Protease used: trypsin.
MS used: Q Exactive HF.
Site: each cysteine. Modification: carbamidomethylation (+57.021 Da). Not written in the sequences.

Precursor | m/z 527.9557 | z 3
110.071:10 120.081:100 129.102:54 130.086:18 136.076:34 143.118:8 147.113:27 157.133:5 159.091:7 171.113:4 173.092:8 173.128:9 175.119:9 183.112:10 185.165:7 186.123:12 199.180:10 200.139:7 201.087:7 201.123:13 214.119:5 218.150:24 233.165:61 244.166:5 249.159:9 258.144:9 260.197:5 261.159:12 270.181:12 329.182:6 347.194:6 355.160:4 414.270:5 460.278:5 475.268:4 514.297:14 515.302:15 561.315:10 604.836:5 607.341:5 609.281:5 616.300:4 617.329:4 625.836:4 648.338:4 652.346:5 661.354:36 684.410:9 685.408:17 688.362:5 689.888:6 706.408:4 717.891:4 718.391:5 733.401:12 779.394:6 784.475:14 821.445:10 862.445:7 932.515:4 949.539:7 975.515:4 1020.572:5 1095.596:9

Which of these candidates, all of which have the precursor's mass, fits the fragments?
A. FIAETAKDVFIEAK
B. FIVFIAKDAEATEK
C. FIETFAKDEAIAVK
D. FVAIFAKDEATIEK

A: FIAETAKDVFIEAK.

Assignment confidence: 99%
Interpreted peaks: 147.11 y1 +K; 218.15 y2 +A; 347.19 y3 +E; 460.28 y4 +I; 607.34 y5 +F; 706.41 y6 +V; 821.45 y7 +D; 949.54 y8 +K; 475.27 y8++; 1020.57 y9 +A; 561.32 y10++ +T; 625.84 y11++ +E; 661.35 y12++ +A; 717.89 y13++ +I; 261.16 b2 +FI; 975.52 b9; 718.39 b13++; 129.10 y1-H2O; 130.09 y1-NH3; 200.14 y2-H2O; 201.12 y2-NH3; 329.18 y3-H2O; 932.52 y8-NH3; 617.33 y11-NH3++; 652.35 y12-H2O++; 233.17 a2; 173.09 internal TA; 201.09 internal AE; 120.08 immonium F